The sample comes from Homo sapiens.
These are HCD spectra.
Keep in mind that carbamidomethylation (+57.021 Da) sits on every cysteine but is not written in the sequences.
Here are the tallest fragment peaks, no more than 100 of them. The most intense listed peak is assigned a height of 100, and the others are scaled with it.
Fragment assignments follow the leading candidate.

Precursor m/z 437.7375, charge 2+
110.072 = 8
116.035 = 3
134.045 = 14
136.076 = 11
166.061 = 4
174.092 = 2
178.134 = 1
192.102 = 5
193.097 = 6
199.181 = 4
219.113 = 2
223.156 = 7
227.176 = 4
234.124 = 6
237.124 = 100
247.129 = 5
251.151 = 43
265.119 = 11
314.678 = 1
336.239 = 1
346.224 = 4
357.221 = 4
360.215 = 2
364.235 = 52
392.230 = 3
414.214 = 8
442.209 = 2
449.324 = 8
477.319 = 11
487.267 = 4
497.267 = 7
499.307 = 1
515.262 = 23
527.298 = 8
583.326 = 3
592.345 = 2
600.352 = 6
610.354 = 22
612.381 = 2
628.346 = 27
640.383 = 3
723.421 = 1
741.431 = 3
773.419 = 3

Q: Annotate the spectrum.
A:
* 134.05 = y1
* 247.13 = y2
* 360.22 = y3
* 610.35 = y5
* 773.42 = y6
* 265.12 = b2
* 515.26 = b4
* 628.35 = b5
* 314.68 = b5(2+)
* 741.43 = b6
* 116.04 = y1-H2O
* 592.35 = y5-H2O
* 723.42 = b6-H2O
* 237.12 = a2
* 487.27 = a4
* 600.35 = a5
* 199.18 = internal-II-CO
* 223.16 = internal-IH-CO
* 227.18 = internal-II
* 251.15 = internal-IH
* 364.24 = internal-IHI
* 414.21 = internal-YIH
* 477.32 = internal-IHII
* 527.30 = internal-YIHI
* 110.07 = Imm-H
* 136.08 = Imm-Y

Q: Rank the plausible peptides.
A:
  TYIHIID (very high)

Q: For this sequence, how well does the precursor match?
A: The computed m/z is 437.7371; the error is therefore +0.9 ppm.

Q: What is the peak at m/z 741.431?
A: m/z 741.431 is due to b6, that is, the first 6 residues (TYIHII), charge 1+.

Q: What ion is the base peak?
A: m/z 237.124 is assigned as a2, that is, the first 2 residues (TY), charge 1+, minus CO.